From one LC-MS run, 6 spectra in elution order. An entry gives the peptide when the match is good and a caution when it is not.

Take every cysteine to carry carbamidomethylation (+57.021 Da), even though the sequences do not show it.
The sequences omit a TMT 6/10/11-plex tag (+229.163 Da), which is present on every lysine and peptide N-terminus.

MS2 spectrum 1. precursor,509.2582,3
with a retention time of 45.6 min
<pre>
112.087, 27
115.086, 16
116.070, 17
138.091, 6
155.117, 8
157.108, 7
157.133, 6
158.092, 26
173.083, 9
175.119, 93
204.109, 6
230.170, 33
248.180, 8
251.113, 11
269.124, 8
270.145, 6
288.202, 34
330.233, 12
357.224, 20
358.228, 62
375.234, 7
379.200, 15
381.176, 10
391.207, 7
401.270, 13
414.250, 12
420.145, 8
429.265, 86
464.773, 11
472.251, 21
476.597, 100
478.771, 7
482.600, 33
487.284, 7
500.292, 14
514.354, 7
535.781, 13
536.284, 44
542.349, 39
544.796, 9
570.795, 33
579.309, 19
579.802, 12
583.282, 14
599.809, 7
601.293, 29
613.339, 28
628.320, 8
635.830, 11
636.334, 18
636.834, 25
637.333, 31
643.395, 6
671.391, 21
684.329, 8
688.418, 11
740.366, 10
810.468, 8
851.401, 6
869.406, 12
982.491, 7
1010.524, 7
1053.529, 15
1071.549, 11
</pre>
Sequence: QALEREDS[Phospho]IR [0.99]
Calculated monoisotopic mass: 1524.7500 Da
Error: +1.8 ppm
Taxon: Homo sapiens
Order not shown by the fragments: none
Interpreted peaks:
R-NH3 immonium: 112.09
y1-H2O: 157.11
y1-NH3: 158.09
y1: 175.12
whole tag: 230.17
y2: 288.20
a1: 330.23
y3-H3PO4: 357.22
b1: 358.23
y6-H3PO4++: 379.20
a2: 401.27
b5++: 414.25
b2: 429.27
y4-H3PO4: 472.25
p-H3PO4+++: 476.60
b6++: 478.77
a3: 514.35
y9-H3PO4++: 535.78
b7++: 536.28
b3: 542.35
b8-H3PO4++: 570.80
y5-H3PO4: 601.29
a4: 643.40
b4: 671.39
b5-NH3: 810.47

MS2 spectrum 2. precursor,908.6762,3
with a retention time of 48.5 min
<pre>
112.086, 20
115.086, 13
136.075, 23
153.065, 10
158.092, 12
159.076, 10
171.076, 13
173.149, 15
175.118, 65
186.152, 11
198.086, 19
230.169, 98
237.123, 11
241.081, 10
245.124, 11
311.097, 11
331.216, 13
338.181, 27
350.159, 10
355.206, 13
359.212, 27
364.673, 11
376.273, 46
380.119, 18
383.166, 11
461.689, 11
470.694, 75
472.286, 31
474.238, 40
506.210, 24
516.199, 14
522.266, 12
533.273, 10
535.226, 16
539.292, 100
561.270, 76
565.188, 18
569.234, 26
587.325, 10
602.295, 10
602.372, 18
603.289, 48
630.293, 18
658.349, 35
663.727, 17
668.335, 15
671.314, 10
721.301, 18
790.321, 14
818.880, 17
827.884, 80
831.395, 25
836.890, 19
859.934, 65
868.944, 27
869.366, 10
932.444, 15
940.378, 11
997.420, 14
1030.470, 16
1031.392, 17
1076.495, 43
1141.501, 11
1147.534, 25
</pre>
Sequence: EDSCS[Phospho]GS[Phospho]DAGSAAGSTYEPSPM[Oxidation]R [0.45]; or EDSCS[Phospho]GSDAGSAAGS[Phospho]TYEPSPM[Oxidation]R [0.15]; or EDSCS[Phospho]GSDAGSAAGST[Phospho]YEPSPM[Oxidation]R [0.05]; or other [0.35]
Localization is not certain.
Interpreted peaks for the leading candidate:
R-NH3 immonium: 112.09
Y immonium: 136.08
y2-NH3++: 153.07
y1-NH3: 158.09
y1: 175.12
whole tag: 230.17
a1: 331.22
y3-CH4SO: 355.21
b1: 359.21
b2: 474.24
a3: 533.27
y5-CH4SO: 539.29
b3: 561.27
y5: 603.29
y6-CH4SO: 668.34
b4: 721.30
b5-H3PO4: 790.32
y7-CH4SO: 831.40
y8-CH4SO: 932.44
y10-CH4SO: 1076.50
y11-CH4SO: 1147.53

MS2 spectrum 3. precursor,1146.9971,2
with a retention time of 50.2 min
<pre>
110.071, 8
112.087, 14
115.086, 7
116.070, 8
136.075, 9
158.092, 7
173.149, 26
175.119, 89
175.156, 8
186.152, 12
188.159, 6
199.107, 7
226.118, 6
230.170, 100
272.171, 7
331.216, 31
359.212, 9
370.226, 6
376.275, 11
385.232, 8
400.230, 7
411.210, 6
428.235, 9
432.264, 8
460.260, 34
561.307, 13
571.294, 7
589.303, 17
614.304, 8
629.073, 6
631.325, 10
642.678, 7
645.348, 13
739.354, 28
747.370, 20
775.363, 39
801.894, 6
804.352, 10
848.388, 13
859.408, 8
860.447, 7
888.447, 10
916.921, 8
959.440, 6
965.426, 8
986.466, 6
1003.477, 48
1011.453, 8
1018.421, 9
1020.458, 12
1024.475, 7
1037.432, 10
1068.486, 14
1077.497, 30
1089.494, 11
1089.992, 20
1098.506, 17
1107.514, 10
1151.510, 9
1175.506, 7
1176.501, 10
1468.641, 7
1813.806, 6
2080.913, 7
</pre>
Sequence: TEEGEIDYS[Phospho]AEEGENRR [0.80]; or TEEGEIDY[Phospho]SAEEGENRR [0.15]
Localization is not certain.
Taxon: Homo sapiens
Interpreted peaks for the leading candidate:
R-NH3 immonium: 112.09
Y immonium: 136.08
y1-NH3: 158.09
y1: 175.12
whole tag: 230.17
b1: 331.22
y3-NH3: 428.24
a2: 432.26
b2: 460.26
a3: 561.31
b3-H2O: 571.29
b3: 589.30
y5-NH3: 614.30
y5: 631.33
a5: 747.37
b5: 775.36
b6: 888.45
b7: 1003.48

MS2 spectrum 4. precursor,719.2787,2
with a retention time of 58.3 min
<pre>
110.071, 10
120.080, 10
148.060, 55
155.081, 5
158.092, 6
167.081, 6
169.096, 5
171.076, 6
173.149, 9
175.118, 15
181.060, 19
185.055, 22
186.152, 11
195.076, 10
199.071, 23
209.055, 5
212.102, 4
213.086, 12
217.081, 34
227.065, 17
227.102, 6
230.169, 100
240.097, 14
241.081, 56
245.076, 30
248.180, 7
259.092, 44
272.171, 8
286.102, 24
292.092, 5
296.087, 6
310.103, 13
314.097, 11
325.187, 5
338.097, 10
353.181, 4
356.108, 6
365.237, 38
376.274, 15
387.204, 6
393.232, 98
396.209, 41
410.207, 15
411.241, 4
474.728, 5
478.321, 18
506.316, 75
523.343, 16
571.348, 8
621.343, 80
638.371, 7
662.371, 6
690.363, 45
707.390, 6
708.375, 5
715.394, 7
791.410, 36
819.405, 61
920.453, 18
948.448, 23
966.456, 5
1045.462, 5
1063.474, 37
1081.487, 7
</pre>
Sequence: YLDS[Phospho]EEDEE [0.99]
Calculated monoisotopic mass: 1436.5435 Da
Error: -0.5 ppm
Taxon: Homo sapiens
Order not shown by the fragments: S4-E8
Interpreted peaks:
y1: 148.06
internal ED-CO: 217.08
internal ED-H2O: 227.07
whole tag: 230.17
internal ED: 245.08
y2-H2O: 259.09
a1: 365.24
b1: 393.23
a2: 478.32
b2: 506.32
b3: 621.34
b4-H3PO4: 690.36
b5-H3PO4: 819.41
b6-H3PO4: 948.45
b7-H3PO4: 1063.47

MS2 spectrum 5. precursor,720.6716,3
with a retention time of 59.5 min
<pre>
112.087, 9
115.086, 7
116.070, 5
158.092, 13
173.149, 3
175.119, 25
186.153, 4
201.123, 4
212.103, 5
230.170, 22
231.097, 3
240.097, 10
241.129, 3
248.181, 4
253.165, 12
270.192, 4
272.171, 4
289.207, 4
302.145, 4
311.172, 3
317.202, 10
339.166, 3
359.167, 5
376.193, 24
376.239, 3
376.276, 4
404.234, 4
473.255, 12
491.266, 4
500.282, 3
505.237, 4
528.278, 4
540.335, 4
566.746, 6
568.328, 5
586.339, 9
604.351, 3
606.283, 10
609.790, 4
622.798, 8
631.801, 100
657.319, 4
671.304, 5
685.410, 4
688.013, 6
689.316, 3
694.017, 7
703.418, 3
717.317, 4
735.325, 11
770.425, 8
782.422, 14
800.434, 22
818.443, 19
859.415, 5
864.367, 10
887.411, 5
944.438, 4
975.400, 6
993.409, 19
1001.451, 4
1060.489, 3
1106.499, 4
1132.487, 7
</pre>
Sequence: SSS[Phospho]LVDIREEETEGGSR [0.95]
Calculated monoisotopic mass: 2158.9946 Da
Error: -0.8 ppm
Taxon: Homo sapiens
Order not shown by the fragments: S3-V5, I7-R8, G14-S16
Interpreted peaks:
R-NH3 immonium: 112.09
y1-NH3: 158.09
y1: 175.12
whole tag: 230.17
internal ET: 231.10
internal IR: 270.19
a1: 289.21
y3-NH3: 302.15
b1: 317.20
y4-NH3: 359.17
y4: 376.19
a2: 376.24
b2: 404.23
b3-H3PO4: 473.26
y5: 505.24
internal IREE: 528.28
y10-NH3++: 566.75
b4-H3PO4: 586.34
y6: 606.28
y11-H2O++: 622.80
y11++: 631.80
b5-H3PO4: 685.41
p-H3PO4+++: 688.01
y12++: 689.32
y7-H2O: 717.32
y7: 735.33
b6-H3PO4: 800.43
y8: 864.37
y9-H2O: 975.40
y9: 993.41
y10-NH3: 1132.49

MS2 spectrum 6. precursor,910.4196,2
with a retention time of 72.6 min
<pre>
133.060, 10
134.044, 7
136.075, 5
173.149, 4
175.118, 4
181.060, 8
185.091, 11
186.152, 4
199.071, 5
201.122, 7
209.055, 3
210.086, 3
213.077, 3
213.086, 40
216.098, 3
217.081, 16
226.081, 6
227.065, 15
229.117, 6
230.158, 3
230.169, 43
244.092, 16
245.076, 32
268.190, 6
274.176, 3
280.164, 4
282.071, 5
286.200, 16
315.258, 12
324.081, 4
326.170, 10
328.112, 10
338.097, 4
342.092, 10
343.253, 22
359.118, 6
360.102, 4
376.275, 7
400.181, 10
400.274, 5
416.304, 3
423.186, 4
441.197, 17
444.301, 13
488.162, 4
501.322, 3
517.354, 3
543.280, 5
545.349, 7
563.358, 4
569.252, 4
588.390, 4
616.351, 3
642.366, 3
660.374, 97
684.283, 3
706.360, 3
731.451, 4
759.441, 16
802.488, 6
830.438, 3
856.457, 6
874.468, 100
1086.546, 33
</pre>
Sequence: LTTDVDPDLDQDED [0.99]
Calculated monoisotopic mass: 1818.8210 Da
Error: +2.0 ppm
Taxon: Homo sapiens
Order not shown by the fragments: P7-D8, L9-E13
Interpreted peaks:
y1: 134.04
internal DP-CO: 185.09
internal TD-H2O: 199.07
internal DL-CO: 201.12
internal DP: 213.09
internal DQ-CO: 216.10
internal TD: 217.08
internal DL: 229.12
whole tag: 230.17
internal DQ: 244.09
y2-H2O: 245.08
a1: 315.26
internal PDL: 326.17
internal DPD: 328.11
b1: 343.25
internal DQD: 359.12
y3-H2O: 360.10
a2: 416.30
internal DPDL: 441.20
b2: 444.30
y4-H2O: 488.16
a3: 517.35
b3: 545.35
internal PDLDQ: 569.25
b4-H2O: 642.37
b4: 660.37
internal PDLDQD: 684.28
a5: 731.45
b5: 759.44
b6-H2O: 856.46
b6: 874.47
b8: 1086.55

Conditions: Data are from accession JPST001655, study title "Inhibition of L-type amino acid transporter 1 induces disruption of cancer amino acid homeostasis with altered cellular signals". Sample: Homo sapiens. Phosphoproteomics of three human biliary tract cancer cell lines treated briefly with the LAT1 inhibitor JPH203 versus untreated controls. Cells were treated for 15 or 30 minutes to find immediate phosphorylation signaling changes. The sample: material: biliary tract cancer cells; strain: KKU-100; time: 15 min; extract: Fe(III)-IMAC phosphopeptide enrichment. Protein digestion was performed with trypsin. MS instrument: Q Exactive.